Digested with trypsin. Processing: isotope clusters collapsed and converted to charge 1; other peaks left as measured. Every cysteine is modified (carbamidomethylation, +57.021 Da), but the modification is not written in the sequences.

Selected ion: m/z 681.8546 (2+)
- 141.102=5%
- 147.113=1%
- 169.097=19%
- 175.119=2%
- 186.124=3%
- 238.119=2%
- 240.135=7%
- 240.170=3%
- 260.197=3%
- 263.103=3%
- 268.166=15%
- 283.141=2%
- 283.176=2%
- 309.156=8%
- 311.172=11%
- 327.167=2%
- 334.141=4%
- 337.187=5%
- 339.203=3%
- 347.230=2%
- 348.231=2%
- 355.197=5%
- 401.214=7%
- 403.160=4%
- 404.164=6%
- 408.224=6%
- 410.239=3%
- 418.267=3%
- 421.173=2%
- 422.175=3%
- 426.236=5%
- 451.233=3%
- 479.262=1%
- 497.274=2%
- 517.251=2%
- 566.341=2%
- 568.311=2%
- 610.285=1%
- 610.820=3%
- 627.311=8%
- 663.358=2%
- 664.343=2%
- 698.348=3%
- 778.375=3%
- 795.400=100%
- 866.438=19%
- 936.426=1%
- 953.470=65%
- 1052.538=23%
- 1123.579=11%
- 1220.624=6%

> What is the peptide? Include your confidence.
AAPAVSAPAPEPER
Probability: 0.99
Other candidates: none in contention

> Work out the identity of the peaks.
175.119 (y1), 401.214 (y3), 627.311 (y5), 698.348 (y6), 795.400 (y7), 866.438 (y8), 953.470 (y9), 1052.538 (y10), 1123.579 (y11), 1220.624 (y12), 610.820 (y12^2), 240.135 (b3), 311.172 (b4), 410.239 (b5), 497.274 (b6), 568.311 (b7), 610.285 (y5-NH3), 778.375 (y7-NH3), 479.262 (b6-H2O), 283.176 (a4), 141.102 (internal-AP-CO), 169.097 (internal-AP), 268.166 (internal-PAV), 327.167 (internal-SAPA), 337.187 (internal-APAP), 339.203 (internal-APAV), 355.197 (internal-PAVS), 426.236 (internal-PAVSA)

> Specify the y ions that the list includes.
y1, y3, y5, y6, y7, y8, y9, y10, y11 and y12.

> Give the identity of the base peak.
The m/z 795.400 peak is y7, meaning the last 7 residues (PAPEPER), charge 1+.

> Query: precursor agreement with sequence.
Calc. m/z 681.8542, error +0.5 ppm.